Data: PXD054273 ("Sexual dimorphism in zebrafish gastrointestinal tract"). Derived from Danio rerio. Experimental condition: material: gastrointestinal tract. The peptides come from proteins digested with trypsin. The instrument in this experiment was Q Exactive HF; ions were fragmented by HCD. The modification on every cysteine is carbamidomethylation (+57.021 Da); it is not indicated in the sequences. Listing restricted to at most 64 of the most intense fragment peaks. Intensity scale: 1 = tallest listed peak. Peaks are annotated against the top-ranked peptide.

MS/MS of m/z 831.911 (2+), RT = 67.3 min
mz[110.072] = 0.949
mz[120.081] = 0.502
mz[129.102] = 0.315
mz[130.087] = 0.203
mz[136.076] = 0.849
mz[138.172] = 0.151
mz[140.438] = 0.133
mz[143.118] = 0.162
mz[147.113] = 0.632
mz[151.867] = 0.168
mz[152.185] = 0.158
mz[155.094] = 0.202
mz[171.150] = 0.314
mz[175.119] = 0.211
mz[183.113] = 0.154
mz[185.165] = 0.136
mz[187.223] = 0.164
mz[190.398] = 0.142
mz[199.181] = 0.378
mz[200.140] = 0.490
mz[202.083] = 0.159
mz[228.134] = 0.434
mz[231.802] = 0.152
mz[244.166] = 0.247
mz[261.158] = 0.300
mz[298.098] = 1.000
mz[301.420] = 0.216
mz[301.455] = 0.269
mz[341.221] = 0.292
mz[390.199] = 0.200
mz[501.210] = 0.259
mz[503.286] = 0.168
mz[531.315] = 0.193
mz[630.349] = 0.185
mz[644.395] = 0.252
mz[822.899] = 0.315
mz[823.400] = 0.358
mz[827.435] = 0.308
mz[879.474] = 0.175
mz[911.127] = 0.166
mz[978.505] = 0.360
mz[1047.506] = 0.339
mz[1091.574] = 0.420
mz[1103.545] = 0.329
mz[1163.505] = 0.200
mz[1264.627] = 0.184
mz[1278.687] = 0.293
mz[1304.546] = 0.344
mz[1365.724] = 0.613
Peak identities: 110.072 [imm. H], 120.081 [imm. F], 129.102 [y1-H2O+], 130.087 [y1-NH3+], 147.113 [y1+], 298.098 [b2+], 501.210 [b9-H2O++], 531.315 [y5+], 644.395 [y6+], 822.899 [precursor-H2O++], 823.400 [precursor-NH3++], 1278.687 [y12+], 1304.546 [b12+], 1365.724 [y13+]
Rank 1: HCSGTEFTVLGDLVK
Chance of being right: 90%
PTMs: only the fixed ones; Matched intensity: 41%; Protein match: CTCK domain-containing protein (muc5.3, A0A8M9QC84); Protein positions: 122-136; Protein's organism: Danio rerio; Precursor neutral mass: 1661.807 Da; Stretches of unproven order: H1-C2, G4-V9, G11-D12, L13-V14